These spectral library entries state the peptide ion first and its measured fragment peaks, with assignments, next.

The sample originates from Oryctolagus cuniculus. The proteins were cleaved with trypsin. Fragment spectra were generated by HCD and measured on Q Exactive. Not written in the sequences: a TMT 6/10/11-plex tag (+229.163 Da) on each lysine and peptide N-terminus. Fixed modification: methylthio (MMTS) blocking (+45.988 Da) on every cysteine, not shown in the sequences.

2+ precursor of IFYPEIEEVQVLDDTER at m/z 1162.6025
105.6421	5	?
118.6804	5	?
136.0757	6	imm(Y)
155.4364	5	?
163.9853	5	?
175.1187	33	y1
188.1594	5	?
188.5965	5	?
197.6571	5	?
203.9484	4	?
227.1023	18	internal-PE
228.1678	8	?
230.1700	100	tag ion
235.0799	5	?
276.2897	5	?
309.4400	5	?
311.1385	5	internal-FY
315.2590	50	a1
343.2540	58	b1
360.6791	5	?
405.2084	46	y3
417.0491	5	?
420.3333	6	?
442.1296	6	?
462.3264	8	a2
469.2290	10	internal-PEIE
488.1536	5	?
490.3220	68	b2
495.3855	5	?
520.0732	6	?
520.2359	35	y4
575.3694	7	?
598.2696	9	internal-PEIEE
625.3907	20	a3
627.5552	5	?
645.5389	5	?
652.0500	6	?
653.3878	27	b3
657.7050	5	?
774.2054	6	?
830.1098	8	?
851.4738	6	?
879.4818	10	b5
919.6215	7	?
935.9170	6	?
1075.7332	7	?
1203.5847	10	y10
1250.6388	8	b8
1445.6930	6	?
1572.0554	7	?
1671.8022	24	y14
1672.7748	15	?
1834.8608	8	y15
1835.8661	10	y15 13C
1981.9443	12	y16
2152.9932	9	?
2168.0574	7	?
2326.1414	8	?
Confidence: 99%

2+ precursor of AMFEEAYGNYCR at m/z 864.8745
102.0554	8	imm(E)
112.0872	9	imm(R-NH3)
116.0708	7	?
119.0500	5	?
119.0692	9	?
120.0806	11	imm(F)
123.0522	5	?
133.6555	5	?
136.0756	86	imm(Y)
148.7504	5	?
152.5420	5	?
158.0920	14	y1-NH3
159.1000	8	?
175.1189	50	y1
176.1598	5	?
186.1532	11	?
188.1595	18	?
192.0257	5	?
202.4890	6	?
207.1127	9	?
228.2611	6	?
230.1700	100	tag ion
259.0919	9	internal-EE
273.2119	43	a1
277.1181	8	internal-FE
282.0933	6	?
301.2070	51	b1
307.0883	15	y2-NH3
324.1159	15	y2
335.1352	17	internal-YGN
390.3815	4	?
404.2516	25	a2
406.1605	9	internal-FEE
432.2463	30	b2
437.6629	6	?
487.1790	11	y3
551.3198	9	a3
579.3148	17	b3
586.1533	6	?
658.2391	8	y5
680.3591	7	a4
708.3593	26	b4
809.4059	13	a5
812.8820	6	?
824.8849	11	?
837.4009	36	b5
892.3419	31	y7
908.4374	40	b6
953.5383	6	?
1021.3926	12	y8
1071.5000	12	b7
1128.5135	9	b8
1150.4303	10	y9
1297.4954	11	y10
1301.6356	7	?
1428.5332	8	y11
1429.5342	9	y11 13C
1499.5726	11	?
1561.5284	6	?
1570.6008	8	?
1571.6162	34	?
Confidence: 99%

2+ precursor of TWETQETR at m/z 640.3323
101.0711	11	imm(Q)
102.0552	10	imm(E)
104.4331	8	?
108.0489	9	?
111.4937	9	?
112.0872	17	imm(R-NH3)
115.0864	9	?
116.0709	12	?
120.2975	8	?
122.8645	8	?
124.9472	9	?
158.0920	28	y1-NH3
159.0915	12	imm(W)
175.1188	64	y1
175.1561	9	?
215.4954	9	?
230.1699	100	tag ion
241.9271	8	?
259.1390	12	y2-NH3
276.1663	89	y2
301.2070	20	?
303.2235	14	a1
331.2168	29	b1
379.2399	11	?
395.3228	9	?
481.6023	10	?
512.6204	9	?
517.2957	14	b2
645.4320	10	?
646.3378	31	b3
675.9981	10	?
747.3841	18	b4
763.3533	17	y6
796.7592	10	?
875.4496	16	b5
949.4391	16	y7
1004.4847	20	b6
1030.4312	11	?
1050.4895	12	?
1082.5126	10	?
1106.5039	11	?
1123.5112	12	?
1123.6199	14	?
1124.5277	33	?
1125.5273	36	?
1158.5220	11	?
Confidence: 90%